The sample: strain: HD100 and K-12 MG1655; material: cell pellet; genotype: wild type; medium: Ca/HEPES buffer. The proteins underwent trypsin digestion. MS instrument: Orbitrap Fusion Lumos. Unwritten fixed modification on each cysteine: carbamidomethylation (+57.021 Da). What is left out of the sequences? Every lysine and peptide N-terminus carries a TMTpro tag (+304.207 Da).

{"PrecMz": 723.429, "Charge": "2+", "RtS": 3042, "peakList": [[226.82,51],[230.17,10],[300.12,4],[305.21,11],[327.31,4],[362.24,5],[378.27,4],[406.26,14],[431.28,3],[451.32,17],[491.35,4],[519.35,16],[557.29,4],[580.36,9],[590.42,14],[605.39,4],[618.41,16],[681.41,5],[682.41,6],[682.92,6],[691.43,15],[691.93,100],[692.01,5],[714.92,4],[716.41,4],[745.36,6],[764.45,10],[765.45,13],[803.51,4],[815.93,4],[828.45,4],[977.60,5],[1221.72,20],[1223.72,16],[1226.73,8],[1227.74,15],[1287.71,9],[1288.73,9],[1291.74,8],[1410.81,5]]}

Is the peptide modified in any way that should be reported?
Yes: oxidation on M4.

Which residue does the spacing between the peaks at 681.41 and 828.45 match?
The peaks are 147.04 apart, matching methionine (M) with oxidation with residue mass 147.04.

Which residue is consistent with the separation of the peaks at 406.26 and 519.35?
Between the peaks lies a gap of 113.09, matching leucine or isoleucine (L/I), for which the residue mass is 113.08.

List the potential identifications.
TLVM(ox)TEK - 0.99

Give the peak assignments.
305.21 [tag ion] | 378.27 [a1] | 406.26 [b1] | 451.32 [y1] | 491.35 [a2] | 519.35 [b2] | 580.36 [y2] | 590.42 [a3] | 618.41 [b3] | 681.41 [y3] | 691.43 [precursor-CH4SO 2+] | 714.92 [precursor-NH3 2+] | 764.45 [y4-CH4SO] | 765.45 [b4] | 828.45 [y4]

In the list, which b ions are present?
b1, b2, b3 and b4.

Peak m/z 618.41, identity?
That's b3 at m/z 618.41, in other words the first 3 residues (TLV), charge 1+.

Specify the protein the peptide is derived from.
Putative solute-binding periplasmic protein of ABC transport (ssuA, Q6MJM3), residues 231 to 237.